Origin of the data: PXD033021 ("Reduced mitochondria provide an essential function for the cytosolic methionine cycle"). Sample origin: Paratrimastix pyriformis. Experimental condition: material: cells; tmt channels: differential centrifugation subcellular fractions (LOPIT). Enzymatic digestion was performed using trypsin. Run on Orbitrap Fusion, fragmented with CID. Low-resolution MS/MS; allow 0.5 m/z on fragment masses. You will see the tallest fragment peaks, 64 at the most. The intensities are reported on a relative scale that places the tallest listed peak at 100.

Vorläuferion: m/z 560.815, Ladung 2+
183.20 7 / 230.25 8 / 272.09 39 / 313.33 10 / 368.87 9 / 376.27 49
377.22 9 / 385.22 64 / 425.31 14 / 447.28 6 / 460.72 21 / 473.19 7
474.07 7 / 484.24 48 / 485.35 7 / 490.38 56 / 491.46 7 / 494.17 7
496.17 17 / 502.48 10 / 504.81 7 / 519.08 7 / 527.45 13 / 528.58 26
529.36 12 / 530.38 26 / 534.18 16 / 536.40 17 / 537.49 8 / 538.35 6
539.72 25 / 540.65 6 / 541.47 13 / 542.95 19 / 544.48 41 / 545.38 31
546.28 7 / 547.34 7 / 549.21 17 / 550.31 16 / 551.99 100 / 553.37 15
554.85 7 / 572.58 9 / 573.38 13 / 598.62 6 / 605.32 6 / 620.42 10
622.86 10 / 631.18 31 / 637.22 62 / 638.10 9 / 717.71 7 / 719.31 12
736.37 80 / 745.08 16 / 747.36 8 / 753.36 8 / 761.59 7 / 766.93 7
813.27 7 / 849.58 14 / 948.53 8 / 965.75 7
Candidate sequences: {"(+42.01)-SAAIVM(+15.99)NK(+229.16)": "99%"}
Protein: 40S ribosomal protein S3 (PAPYR_4798, A0ABQ8ULE9) | Protein positions: 2-9 | Measured neutral mass: 1119.615 Da
Identified fragments:
183.20	b2-H2O
272.09	b3
368.87	y4++
376.27	y1
377.22	y1 M+1
385.22	b4
425.31	y5++
460.72	y6++
473.19	y2-NH3
484.24	b5
485.35	b5 M+1
490.38	y2
491.46	y2 M+1
496.17	y7++
551.99	precursor-H2O++
631.18	b6
637.22	y3
638.10	y3 M+1
719.31	y4-NH3
736.37	y4
849.58	y5